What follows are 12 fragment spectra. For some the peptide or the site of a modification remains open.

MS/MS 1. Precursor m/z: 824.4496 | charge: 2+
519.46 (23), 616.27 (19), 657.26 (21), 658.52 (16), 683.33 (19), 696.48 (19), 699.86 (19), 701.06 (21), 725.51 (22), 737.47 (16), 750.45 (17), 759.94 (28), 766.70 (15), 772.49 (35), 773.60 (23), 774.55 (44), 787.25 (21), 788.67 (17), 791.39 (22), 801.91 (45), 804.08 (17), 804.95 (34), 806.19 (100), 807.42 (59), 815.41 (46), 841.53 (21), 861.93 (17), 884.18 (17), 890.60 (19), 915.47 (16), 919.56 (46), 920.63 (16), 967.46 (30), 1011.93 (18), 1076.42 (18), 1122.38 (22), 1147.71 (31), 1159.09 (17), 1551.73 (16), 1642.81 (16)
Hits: no peptide assigned

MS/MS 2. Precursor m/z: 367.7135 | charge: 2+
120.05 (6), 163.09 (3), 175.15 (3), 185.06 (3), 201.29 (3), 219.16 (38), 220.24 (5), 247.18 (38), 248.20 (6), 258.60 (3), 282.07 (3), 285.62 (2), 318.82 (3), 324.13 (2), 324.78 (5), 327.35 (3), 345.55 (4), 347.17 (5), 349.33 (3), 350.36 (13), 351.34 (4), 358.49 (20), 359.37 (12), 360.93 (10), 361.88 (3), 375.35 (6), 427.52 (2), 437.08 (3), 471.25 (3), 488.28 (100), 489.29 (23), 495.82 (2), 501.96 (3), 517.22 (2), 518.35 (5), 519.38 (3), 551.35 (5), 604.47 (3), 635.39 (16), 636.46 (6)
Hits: unassigned

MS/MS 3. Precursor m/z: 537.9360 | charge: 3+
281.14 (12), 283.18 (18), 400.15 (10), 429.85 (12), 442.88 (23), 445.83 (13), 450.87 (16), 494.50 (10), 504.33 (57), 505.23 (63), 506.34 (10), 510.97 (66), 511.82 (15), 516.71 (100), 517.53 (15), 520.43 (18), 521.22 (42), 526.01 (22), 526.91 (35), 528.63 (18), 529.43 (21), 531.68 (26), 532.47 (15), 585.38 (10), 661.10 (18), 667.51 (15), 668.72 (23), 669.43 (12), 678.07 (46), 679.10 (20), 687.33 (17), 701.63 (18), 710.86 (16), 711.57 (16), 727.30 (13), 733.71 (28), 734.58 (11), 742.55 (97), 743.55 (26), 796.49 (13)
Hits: not identified

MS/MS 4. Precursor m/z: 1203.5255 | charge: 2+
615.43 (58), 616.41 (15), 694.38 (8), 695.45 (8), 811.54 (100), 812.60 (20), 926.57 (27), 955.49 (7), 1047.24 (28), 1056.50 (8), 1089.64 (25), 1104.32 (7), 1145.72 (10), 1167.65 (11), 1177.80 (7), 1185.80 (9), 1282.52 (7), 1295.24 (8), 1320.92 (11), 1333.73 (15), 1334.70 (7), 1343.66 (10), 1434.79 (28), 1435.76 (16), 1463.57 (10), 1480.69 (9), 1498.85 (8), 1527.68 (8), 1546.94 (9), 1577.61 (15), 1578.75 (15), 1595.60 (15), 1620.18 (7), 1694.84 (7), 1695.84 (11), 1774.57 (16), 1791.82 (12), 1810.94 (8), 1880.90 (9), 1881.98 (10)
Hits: none found

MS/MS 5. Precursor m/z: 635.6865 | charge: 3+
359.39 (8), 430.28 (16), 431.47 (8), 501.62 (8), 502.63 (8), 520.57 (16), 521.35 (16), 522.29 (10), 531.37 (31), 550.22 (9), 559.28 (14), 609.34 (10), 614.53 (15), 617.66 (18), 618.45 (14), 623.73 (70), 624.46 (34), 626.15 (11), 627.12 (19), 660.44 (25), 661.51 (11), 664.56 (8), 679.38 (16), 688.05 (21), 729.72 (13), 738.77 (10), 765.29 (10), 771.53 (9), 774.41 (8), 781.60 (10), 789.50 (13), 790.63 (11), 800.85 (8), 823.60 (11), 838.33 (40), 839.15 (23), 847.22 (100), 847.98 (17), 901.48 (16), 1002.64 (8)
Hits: {"LVIDHPILTNEETAALR": 0.85, "LVVEHPILTNEETAALR": 0.10}
Molecular formula: C84H141N23O27
Share of listed intensity explained: 51%
Backbone bonds with an ion: 9 of 16
Order not shown by the fragments: L1-V2, I3-H5, P6-L8, A15-R17
Annotation under the best match:
359.39,y3
430.28,y4
501.62,b9++
502.63,y9++
531.37,y5
614.53,b11-H2O++
623.73,b11++
660.44,y6
661.51,y6 13C
664.56,y12++
688.05,b12++
738.77,b13++
774.41,b14++
781.60,y14-H2O++
789.50,y7
847.22,y15++
1002.64,b9

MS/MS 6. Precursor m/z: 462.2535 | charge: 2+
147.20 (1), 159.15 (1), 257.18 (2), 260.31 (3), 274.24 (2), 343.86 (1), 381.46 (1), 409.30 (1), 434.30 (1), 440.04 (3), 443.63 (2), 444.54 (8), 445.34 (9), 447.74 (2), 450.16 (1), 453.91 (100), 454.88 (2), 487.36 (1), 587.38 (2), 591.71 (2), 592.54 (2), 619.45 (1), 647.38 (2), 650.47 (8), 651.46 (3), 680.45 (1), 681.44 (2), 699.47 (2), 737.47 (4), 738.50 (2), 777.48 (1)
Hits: {"WSYNIIK": 0.85}
Molecular formula: C45H66N10O11
Share of listed intensity explained: 15%
Backbone bonds with an ion: 3 of 6
Order not shown by the fragments: Y3-I5, I6-K7
Annotation:
257.18,b2-NH3
260.31,y2
274.24,b2
647.38,b5-NH3
650.47,y5
651.46,y5 13C
737.47,y6
738.50,y6 13C

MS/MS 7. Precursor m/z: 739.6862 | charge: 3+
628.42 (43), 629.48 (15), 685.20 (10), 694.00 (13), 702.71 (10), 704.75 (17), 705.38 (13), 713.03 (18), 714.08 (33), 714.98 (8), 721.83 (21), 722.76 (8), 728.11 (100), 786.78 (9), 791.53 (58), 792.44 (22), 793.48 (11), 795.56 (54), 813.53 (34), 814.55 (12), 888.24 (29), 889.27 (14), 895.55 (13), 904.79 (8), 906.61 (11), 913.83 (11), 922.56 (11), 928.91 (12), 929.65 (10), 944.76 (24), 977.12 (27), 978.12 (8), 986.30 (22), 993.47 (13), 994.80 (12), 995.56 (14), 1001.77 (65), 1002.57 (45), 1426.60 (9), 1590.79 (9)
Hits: none found

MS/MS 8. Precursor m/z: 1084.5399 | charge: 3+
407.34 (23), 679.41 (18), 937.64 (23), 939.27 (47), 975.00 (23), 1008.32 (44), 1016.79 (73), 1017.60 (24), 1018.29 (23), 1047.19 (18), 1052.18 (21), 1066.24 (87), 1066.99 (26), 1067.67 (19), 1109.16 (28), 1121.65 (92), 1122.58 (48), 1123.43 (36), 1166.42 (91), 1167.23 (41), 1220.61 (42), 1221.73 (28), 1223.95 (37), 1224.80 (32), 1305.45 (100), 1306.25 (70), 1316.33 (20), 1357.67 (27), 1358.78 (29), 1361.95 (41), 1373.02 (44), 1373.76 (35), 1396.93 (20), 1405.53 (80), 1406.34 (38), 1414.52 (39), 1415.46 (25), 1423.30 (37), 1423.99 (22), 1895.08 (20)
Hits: unknown

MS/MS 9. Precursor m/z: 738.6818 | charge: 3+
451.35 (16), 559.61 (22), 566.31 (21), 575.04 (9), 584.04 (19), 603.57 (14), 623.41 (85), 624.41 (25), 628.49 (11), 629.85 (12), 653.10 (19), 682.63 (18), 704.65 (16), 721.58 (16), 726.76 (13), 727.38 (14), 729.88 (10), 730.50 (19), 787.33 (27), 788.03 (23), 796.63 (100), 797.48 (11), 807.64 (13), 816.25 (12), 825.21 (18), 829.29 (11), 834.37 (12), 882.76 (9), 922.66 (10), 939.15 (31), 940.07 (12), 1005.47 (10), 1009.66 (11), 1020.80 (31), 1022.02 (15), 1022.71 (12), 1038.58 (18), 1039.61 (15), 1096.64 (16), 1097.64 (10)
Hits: no reliable match

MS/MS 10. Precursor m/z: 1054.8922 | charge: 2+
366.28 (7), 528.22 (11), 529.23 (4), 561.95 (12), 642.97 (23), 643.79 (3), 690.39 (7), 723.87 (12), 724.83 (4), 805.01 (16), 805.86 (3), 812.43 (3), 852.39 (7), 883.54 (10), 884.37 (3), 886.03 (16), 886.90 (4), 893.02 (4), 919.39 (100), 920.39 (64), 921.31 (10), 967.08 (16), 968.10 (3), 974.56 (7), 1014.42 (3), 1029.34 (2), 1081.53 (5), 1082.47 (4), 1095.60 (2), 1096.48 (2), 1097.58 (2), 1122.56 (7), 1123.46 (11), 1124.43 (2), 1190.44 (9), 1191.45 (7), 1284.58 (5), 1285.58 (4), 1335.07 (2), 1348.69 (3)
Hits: not identified

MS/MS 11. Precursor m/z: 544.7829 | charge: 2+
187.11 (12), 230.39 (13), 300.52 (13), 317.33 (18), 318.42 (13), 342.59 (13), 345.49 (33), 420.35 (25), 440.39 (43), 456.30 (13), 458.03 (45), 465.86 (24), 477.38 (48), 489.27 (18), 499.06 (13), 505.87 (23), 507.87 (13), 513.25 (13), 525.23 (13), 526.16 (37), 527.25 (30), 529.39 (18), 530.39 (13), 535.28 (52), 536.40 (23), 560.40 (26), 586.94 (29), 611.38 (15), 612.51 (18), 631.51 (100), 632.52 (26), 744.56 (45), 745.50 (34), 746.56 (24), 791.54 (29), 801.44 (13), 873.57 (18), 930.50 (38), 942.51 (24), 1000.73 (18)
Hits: {"SAGEIANDALK": 0.95}
Molecular formula: C45H77N13O18
Share of listed intensity explained: 38%
Backbone bonds with an ion: 6 of 10
Order not shown by the fragments: S1-A2, N7-L10
Annotation:
317.33,a4
440.39,b5-H2O
465.86,y9++
529.39,b6
560.40,y5
631.51,y6
632.52,y6 13C
744.56,y7
801.44,a9
873.57,y8
930.50,y9
942.51,b10

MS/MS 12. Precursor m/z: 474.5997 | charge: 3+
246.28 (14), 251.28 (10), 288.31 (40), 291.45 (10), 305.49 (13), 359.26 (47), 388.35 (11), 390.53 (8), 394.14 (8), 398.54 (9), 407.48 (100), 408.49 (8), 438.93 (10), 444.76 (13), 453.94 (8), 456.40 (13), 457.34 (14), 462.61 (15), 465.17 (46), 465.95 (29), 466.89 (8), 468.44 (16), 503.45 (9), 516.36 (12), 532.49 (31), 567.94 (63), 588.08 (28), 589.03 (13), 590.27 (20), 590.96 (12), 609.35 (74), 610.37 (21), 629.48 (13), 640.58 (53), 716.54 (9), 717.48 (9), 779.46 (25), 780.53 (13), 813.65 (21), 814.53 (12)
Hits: {"SRDIHPSLVEIR": 0.95}
Molecular formula: C61H104N20O19
Share of listed intensity explained: 53%
Backbone bonds with an ion: 7 of 11
Order not shown by the fragments: S1-D3, I4-H5, I11-R12
Annotation:
288.31,y2
305.49,b5++
359.26,b3
407.48,y7++
453.94,b8++
503.45,b9++
516.36,y4
532.49,y9++
567.94,b10++
609.35,b5
610.37,b5 13C
629.48,y5
716.54,y6
813.65,y7
814.53,y7 13C

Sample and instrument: The study's record names Bathymodiolus thermophilus and Bathymodiolus azoricus. Sample conditions: material: gill tissue. Digest: trypsin. Fragments were measured at unit resolution, so match them within 0.5 m/z.